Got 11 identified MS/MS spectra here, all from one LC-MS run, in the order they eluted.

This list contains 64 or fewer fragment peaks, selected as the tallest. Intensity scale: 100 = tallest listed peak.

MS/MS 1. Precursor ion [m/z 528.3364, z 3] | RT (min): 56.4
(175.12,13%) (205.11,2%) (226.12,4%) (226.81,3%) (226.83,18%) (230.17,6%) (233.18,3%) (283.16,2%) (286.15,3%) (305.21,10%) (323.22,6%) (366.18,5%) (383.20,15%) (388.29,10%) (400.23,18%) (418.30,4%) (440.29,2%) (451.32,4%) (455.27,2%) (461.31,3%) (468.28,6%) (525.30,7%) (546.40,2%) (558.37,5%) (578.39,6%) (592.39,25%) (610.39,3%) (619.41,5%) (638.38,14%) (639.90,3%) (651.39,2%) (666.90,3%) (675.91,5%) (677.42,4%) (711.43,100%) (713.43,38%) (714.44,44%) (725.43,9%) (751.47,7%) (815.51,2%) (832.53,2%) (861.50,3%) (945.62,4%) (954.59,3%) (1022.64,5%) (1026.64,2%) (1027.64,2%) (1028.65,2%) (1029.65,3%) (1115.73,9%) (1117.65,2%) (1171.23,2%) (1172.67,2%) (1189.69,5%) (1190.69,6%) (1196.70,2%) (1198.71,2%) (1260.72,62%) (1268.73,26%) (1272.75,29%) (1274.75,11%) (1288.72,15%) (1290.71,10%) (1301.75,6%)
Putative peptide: (+304.21)-YGLLK(+304.21)PQR
Chance of being right: 0.99
PTMs: a TMTpro tag on the N-terminus and a TMTpro tag on K5
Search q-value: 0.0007
Residues the ladder does not order: P6-Q7
Explained peaks:
175.12 y1
286.15 y2-NH3
305.21 whole tag
383.20 y3-NH3
400.23 y3
440.29 a1
468.28 b1
525.30 b2
558.37 y7 2+
592.39 b5 2+
610.39 a3
638.38 b3
751.47 b4
815.51 y4-NH3
832.53 y4
945.62 y5
1115.73 y7

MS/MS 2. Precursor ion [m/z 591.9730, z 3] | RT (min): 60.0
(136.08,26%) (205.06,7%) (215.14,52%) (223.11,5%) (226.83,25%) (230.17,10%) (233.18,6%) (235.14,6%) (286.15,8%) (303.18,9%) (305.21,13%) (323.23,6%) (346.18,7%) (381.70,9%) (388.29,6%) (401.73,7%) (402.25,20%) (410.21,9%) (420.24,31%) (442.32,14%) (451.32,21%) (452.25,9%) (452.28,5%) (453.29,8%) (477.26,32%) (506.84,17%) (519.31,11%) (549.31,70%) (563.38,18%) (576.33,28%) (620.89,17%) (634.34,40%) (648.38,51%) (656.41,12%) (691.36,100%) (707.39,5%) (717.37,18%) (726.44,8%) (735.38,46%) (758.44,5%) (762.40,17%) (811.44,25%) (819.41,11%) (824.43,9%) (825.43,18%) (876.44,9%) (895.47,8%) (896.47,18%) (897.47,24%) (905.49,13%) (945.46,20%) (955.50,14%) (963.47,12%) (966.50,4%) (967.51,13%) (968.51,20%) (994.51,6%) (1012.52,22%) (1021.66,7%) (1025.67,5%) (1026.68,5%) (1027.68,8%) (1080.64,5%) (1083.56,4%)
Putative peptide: (+304.21)-DGVDAGGSYVFVQR
Chance of being right: 0.99
PTMs: a TMTpro tag on the N-terminus
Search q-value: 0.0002
Residues the ladder does not order: Q13-R14
Explained peaks:
136.08 imm Y
286.15 y2-NH3
303.18 y2
305.21 whole tag
402.25 y3
420.24 b1
477.26 b2
549.31 y4
576.33 b3
648.38 y5
691.36 b4
762.40 b5
811.44 y6
819.41 b6
876.44 b7
945.46 b8-H2O
955.50 y8
963.47 b8
994.51 y9-H2O
1012.52 y9
1083.56 y10

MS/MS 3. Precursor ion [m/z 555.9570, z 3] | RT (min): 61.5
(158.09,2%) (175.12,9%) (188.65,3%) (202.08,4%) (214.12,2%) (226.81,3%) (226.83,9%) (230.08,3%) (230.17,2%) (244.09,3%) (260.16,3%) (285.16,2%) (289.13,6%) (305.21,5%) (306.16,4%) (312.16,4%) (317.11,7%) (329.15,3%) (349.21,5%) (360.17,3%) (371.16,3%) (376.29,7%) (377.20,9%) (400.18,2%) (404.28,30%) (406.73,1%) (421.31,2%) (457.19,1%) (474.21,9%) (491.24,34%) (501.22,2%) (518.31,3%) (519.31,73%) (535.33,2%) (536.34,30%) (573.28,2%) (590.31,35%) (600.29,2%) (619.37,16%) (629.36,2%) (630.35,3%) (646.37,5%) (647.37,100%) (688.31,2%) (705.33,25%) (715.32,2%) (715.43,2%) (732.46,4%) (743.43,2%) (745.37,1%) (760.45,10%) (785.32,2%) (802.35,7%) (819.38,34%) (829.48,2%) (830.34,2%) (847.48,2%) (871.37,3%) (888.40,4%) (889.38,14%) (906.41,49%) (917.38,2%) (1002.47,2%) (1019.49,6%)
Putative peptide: (+304.21)-VDQLSNDVNAMR
Chance of being right: 0.99
PTMs: a TMTpro tag on the N-terminus
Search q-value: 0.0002
Residues the ladder does not order: none
Explained peaks:
158.09 y1-NH3
175.12 y1
202.08 SN internal
214.12 VN internal
230.08 ND internal
244.09 DQ internal
285.16 VNA internal
289.13 y2-NH3
305.21 whole tag
306.16 y2
317.11 SND internal
329.15 NDV internal
360.17 y3-NH3
376.29 a1
377.20 y3
400.18 DVNA internal
404.28 b1
474.21 y4-NH3
491.24 y4
519.31 b2
573.28 y5-NH3
590.31 y5
619.37 a3
629.36 b3-H2O
630.35 b3-NH3
647.37 b3
688.31 y6-NH3
705.33 y6
732.46 a4
743.43 b4-NH3
760.45 b4
802.35 y7-NH3
819.38 y7
829.48 b5-H2O
847.48 b5
888.40 y8-H2O
889.38 y8-NH3
906.41 y8
1002.47 y9-NH3
1019.49 y9

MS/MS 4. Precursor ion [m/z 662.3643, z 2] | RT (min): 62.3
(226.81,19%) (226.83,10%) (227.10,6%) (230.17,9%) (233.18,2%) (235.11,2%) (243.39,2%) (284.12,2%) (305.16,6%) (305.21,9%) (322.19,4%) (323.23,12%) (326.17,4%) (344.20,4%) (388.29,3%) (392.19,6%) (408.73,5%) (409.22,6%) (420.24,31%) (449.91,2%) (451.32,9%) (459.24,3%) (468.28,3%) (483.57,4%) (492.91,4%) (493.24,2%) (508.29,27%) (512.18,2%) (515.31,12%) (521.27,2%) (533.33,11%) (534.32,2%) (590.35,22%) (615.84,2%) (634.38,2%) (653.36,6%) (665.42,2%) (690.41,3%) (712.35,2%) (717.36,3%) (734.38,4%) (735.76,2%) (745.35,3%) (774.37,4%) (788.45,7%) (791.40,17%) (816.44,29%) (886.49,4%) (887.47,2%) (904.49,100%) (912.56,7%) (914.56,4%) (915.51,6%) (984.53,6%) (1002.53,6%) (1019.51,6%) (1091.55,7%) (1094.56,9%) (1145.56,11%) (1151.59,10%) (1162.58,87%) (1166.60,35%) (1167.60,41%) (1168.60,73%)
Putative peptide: (+304.21)-DLGPEVSFR
Chance of being right: 0.99
PTMs: a TMTpro tag on the N-terminus
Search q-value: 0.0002
Residues the ladder does not order: P4-E5, F8-R9
Explained peaks:
227.10 PE internal
235.11 SF internal
284.12 GPE internal
305.16 y2-NH3
305.21 whole tag
322.19 y2
326.17 PEV internal
392.19 y3-NH3
409.22 y3
420.24 b1
508.29 y4
515.31 b2-H2O
533.33 b2
590.35 b3
653.36 precursor-H2O 2+
717.36 y6-NH3
734.38 y6
774.37 y7-NH3
788.45 a5
791.40 y7
816.44 b5
886.49 y8-H2O
887.47 y8-NH3
904.49 y8
915.51 b6
984.53 b7-H2O
1002.53 b7

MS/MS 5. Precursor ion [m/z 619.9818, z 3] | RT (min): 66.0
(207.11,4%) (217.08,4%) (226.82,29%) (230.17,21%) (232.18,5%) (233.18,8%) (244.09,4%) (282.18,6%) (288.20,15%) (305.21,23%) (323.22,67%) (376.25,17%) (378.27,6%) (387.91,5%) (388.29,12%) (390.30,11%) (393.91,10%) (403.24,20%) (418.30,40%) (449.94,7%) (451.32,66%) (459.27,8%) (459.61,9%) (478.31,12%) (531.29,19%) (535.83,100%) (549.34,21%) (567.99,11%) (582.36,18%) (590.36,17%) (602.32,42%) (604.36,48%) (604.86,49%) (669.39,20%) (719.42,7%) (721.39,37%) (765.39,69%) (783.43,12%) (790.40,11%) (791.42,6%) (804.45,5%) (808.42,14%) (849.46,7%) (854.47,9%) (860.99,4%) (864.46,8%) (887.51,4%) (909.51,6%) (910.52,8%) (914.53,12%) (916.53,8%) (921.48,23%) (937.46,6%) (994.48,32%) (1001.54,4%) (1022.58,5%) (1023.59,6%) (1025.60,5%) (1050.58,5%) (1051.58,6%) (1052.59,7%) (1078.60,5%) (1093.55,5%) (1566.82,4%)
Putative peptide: (+304.21)-IMGDSEGVYANELR
Chance of being right: 0.99
PTMs: a TMTpro tag on the N-terminus
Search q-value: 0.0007
Residues the ladder does not order: G3-D4, N11-E12, L13-R14
Explained peaks:
288.20 y2
305.21 whole tag
390.30 a1
418.30 b1
531.29 y4
549.34 b2
602.32 y5
721.39 b4
765.39 y6
790.40 b5-H2O
808.42 b5
864.46 y7
921.48 y8
937.46 b6
994.48 b7
1093.55 b8

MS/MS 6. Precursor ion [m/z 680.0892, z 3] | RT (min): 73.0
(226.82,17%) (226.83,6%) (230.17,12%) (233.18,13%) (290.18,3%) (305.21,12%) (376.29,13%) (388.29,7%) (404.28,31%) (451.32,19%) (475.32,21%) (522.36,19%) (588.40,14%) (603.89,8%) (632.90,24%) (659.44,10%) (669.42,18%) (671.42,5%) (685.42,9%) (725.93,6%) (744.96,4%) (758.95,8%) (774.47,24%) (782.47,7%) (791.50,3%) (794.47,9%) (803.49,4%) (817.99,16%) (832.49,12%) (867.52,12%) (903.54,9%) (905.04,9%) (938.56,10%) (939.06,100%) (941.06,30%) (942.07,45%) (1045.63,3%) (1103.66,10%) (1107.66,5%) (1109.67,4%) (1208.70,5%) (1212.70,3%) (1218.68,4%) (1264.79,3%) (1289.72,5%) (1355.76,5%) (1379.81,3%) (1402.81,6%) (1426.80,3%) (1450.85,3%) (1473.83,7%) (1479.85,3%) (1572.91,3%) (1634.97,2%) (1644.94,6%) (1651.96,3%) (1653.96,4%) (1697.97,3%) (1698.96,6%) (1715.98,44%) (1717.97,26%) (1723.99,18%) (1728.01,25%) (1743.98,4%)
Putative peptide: (+304.21)-VALADK(+304.21)YFAK(+304.21)
Chance of being right: 0.99
PTMs: a TMTpro tag on the N-terminus, a TMTpro tag on K6 and a TMTpro tag on K10
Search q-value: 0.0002
Residues the ladder does not order: none
Explained peaks:
305.21 whole tag
376.29 a1
404.28 b1
451.32 y1
475.32 b2
522.36 y2
588.40 b3
603.89 b6 2+
632.90 y5 2+
659.44 b4
669.42 y3
685.42 b7 2+
725.93 y7 2+
758.95 b8 2+
774.47 b5
782.47 y8 2+
794.47 b9 2+
817.99 y9 2+
832.49 y4
1264.79 y5
1379.81 y6
1450.85 y7
1634.97 y9

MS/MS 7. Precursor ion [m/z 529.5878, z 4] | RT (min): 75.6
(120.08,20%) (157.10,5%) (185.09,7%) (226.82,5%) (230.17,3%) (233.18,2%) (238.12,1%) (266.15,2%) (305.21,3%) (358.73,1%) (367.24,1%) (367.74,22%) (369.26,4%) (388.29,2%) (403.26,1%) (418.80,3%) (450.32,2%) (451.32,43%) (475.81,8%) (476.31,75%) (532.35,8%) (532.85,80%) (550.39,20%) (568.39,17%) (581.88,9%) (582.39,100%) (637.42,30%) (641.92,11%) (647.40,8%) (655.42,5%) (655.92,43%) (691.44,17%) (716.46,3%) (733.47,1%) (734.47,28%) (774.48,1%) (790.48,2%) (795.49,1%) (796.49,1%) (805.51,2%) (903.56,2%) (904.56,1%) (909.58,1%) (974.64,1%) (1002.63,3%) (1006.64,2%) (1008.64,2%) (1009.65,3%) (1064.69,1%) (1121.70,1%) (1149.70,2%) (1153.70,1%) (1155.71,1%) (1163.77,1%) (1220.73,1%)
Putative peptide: (+304.21)-K(+304.21)VDLVFAPSVK(+304.21)
Chance of being right: 0.99
PTMs: a TMTpro tag on the N-terminus, a TMTpro tag on K1 and a TMTpro tag on K11
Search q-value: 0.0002
Residues the ladder does not order: none
Explained peaks:
120.08 imm F
157.10 PS-CO internal
185.09 PS internal
305.21 whole tag
358.73 y4-H2O 2+
367.74 y4 2+
369.26 b1 2+
403.26 y5 2+
418.80 b2 2+
451.32 y1
476.31 b3 2+
532.85 b4 2+
550.39 y2
582.39 b5 2+
637.42 y3
647.40 b6-NH3 2+
655.92 b6 2+
691.44 b7 2+
716.46 y4-H2O
734.47 y4
774.48 b9-H2O 2+
805.51 y5
1064.69 b4
1163.77 b5

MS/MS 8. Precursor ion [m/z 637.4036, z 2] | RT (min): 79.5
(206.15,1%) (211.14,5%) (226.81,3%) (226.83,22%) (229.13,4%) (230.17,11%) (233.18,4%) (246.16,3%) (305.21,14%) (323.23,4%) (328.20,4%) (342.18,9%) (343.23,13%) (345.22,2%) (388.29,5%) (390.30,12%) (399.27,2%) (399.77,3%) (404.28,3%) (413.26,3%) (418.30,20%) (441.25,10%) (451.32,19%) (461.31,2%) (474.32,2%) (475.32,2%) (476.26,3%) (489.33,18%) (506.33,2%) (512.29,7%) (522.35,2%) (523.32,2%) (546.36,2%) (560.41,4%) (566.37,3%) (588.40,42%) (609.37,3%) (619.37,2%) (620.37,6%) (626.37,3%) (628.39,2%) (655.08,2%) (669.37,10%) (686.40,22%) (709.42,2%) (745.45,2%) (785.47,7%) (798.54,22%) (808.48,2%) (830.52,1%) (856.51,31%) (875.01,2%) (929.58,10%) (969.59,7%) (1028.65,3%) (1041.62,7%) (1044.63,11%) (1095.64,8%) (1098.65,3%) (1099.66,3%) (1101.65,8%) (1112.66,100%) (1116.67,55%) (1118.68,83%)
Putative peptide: (+304.21)-IAVPLMVAR
Chance of being right: 0.99
PTMs: a TMTpro tag on the N-terminus
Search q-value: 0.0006
Residues the ladder does not order: P4-L5, A8-R9
Explained peaks:
229.13 y2-NH3
246.16 y2
305.21 whole tag
328.20 y3-NH3
342.18 PLM internal
345.22 y3
390.30 a1
418.30 b1
441.25 VPLM internal
476.26 y4
489.33 b2
512.29 PLMVA internal
560.41 a3
588.40 b3
628.39 precursor-H2O 2+
669.37 y6-NH3
686.40 y6
785.47 y7
798.54 b5
856.51 y8
929.58 b6
1028.65 b7

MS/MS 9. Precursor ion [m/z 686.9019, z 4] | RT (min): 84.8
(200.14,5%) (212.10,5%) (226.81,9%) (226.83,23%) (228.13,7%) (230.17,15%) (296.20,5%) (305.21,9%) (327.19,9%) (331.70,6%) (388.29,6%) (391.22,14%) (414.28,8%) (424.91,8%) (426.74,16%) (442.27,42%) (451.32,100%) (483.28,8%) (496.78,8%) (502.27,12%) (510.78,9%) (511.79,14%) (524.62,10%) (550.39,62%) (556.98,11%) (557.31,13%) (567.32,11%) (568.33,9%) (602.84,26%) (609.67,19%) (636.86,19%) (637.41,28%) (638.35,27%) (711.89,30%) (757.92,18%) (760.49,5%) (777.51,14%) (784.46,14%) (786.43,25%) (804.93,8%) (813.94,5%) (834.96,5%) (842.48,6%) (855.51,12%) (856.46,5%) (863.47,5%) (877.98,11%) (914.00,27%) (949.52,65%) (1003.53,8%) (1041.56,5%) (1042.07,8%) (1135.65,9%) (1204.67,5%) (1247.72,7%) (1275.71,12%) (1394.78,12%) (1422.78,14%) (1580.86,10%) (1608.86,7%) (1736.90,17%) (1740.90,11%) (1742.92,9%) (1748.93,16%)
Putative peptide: (+304.21)-HPNQALGLHLEGPWLNLVK(+304.21)
Chance of being right: 0.99
PTMs: a TMTpro tag on the N-terminus and a TMTpro tag on K19
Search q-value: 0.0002
Residues the ladder does not order: P2-N3, L10-E11, W14-L15
Explained peaks:
200.14 LN-CO internal
212.10 PN internal
228.13 LN internal
305.21 whole tag
327.19 b3 2+
391.22 b4 2+
414.28 a1
424.91 b9 3+
426.74 b5 2+
442.27 b1
451.32 y1
483.28 b6 2+
511.79 b7 2+
524.62 b12 3+
550.39 y2
556.98 b13 3+
557.31 b13 3+ isotope
568.33 b8 2+
636.86 b9 2+
757.92 b11 2+
760.49 y4-NH3
777.51 y4
786.43 b12 2+
834.96 b13 2+
1041.56 b16 2+
1042.07 b16 2+ isotope
1135.65 b8

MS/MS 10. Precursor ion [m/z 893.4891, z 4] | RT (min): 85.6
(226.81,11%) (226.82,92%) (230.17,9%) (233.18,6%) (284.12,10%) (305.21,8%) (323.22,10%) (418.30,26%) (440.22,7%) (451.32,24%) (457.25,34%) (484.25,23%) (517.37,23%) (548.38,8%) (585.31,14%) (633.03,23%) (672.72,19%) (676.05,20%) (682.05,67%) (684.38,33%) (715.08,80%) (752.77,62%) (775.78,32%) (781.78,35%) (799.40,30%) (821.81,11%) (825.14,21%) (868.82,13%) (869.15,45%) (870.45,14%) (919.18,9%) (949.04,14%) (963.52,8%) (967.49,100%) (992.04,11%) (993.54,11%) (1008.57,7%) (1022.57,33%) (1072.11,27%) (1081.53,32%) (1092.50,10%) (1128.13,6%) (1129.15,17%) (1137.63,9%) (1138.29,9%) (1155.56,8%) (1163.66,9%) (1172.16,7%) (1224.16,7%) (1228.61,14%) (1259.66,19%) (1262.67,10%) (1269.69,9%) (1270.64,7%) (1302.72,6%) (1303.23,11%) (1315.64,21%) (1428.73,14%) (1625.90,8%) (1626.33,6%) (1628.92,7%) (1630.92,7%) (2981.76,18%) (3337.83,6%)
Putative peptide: (+304.21)-AVRTEGK(+304.21)QSPFSFVLSFNPADVQPNAR
Chance of being right: 0.90
PTMs: a TMTpro tag on the N-terminus and a TMTpro tag on K7
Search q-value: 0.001
Residues the ladder does not order: A1-S12, P24-R27
Explained peaks:
284.12 PAD internal
305.21 whole tag
440.22 y4-NH3
457.25 y4
484.25 y9 2+
585.31 y5
633.03 b12 3+
682.05 b13 3+
684.38 y6
715.08 b14 3+
752.77 b15 3+
781.78 b16 3+
799.40 y7
868.82 b18 3+
870.45 y8
949.04 b12 2+
967.49 y9
1022.57 b13 2+
1072.11 b14 2+
1081.53 y10
1163.66 b16-NH3 2+
1172.16 b16 2+
1228.61 y11
1302.72 b18 2+
1303.23 b18 2+ isotope
1315.64 y12
1428.73 y13

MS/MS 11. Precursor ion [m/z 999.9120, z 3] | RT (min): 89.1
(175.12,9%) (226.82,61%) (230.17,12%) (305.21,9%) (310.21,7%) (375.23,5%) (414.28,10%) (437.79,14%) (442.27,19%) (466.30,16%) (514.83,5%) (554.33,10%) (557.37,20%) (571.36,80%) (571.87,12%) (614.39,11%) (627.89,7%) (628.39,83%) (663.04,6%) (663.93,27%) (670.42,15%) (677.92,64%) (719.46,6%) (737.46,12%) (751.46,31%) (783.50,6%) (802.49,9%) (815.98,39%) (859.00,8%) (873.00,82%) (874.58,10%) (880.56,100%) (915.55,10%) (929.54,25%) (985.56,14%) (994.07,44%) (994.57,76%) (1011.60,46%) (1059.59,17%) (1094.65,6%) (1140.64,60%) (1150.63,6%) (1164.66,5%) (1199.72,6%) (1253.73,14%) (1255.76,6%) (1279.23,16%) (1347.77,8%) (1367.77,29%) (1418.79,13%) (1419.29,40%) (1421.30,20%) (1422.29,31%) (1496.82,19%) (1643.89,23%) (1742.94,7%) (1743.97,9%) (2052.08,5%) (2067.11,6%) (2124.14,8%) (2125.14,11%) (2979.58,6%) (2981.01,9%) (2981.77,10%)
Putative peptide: (+304.21)-HK(+304.21)GPLNVFENIEMPLVPVLSR
Chance of being right: 0.99
PTMs: a TMTpro tag on the N-terminus and a TMTpro tag on K2
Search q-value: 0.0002
Residues the ladder does not order: L5-N6, P17-V18, L19-S20
Explained peaks:
175.12 y1
305.21 whole tag
310.21 PLV internal
375.23 y3
414.28 a1
437.79 b2 2+
442.27 b1
466.30 b3 2+
514.83 b4 2+
554.33 y5-NH3
571.36 y5
628.39 b6 2+
670.42 y6
677.92 b7 2+
751.46 b8 2+
783.50 y7
815.98 b9 2+
873.00 b10 2+
874.58 b2
880.56 y8
929.54 b11 2+
994.07 b12 2+
994.57 y9-NH3
1011.60 y9
1059.59 b13 2+
1140.64 y10
1164.66 b15 2+
1253.73 y11
1255.76 b6
1367.77 y12
1496.82 y13
1643.89 y14
1742.94 y15
2067.11 y18
2124.14 y19
2125.14 y19 isotope

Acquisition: Protease: trypsin. The mass spectrometer was Orbitrap Fusion Lumos.